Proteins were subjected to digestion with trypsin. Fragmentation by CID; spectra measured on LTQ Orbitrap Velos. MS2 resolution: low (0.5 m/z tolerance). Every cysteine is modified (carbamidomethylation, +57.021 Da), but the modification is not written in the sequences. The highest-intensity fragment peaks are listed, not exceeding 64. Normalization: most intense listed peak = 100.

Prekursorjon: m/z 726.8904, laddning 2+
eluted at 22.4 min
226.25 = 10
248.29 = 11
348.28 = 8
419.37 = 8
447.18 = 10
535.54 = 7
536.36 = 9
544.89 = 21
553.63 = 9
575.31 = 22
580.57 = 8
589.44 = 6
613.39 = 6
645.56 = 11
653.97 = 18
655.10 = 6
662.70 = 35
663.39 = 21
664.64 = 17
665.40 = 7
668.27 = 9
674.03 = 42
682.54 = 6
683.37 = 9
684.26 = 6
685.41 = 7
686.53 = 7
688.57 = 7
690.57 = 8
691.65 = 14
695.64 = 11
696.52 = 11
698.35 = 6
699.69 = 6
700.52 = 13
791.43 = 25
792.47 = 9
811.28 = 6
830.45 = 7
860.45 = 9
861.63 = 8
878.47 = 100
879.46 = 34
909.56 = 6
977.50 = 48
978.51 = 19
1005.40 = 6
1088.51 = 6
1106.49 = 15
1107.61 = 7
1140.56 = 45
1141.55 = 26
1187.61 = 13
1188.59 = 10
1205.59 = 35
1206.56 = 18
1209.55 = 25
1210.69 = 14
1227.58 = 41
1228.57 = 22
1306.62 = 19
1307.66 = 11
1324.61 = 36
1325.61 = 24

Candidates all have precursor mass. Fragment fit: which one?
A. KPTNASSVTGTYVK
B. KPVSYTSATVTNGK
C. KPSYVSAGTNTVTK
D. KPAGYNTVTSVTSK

C fits best. Series b and y, matched ions: 8 for A, 10 for B, 17 for C and 6 for D.

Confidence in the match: 0.99
Fragment annotation: 878.47: y9, 977.50: y10, 1140.56: y11, 1227.58: y12, 1324.61: y13, 662.70: y13^2, 1205.59: b12, 879.46: y9 13C, 1141.55: y11 13C, 1209.55: y12-18, 791.43: y8, 1325.61: y13 13C, 575.31: b5, 1228.57: y12 13C, 663.39: y6, 1306.62: b13, 978.51: y10 13C, 653.97: b13^2 or y13-18^2, 1206.56: b12 13C, 1106.49: b11, 1210.69: y12-18 13C, 1187.61: b12-18, 226.25: b2, 860.45: y9-18, 792.47: y8 13C, 1107.61: b11 13C, 1088.51: b11-18, 1005.40: b10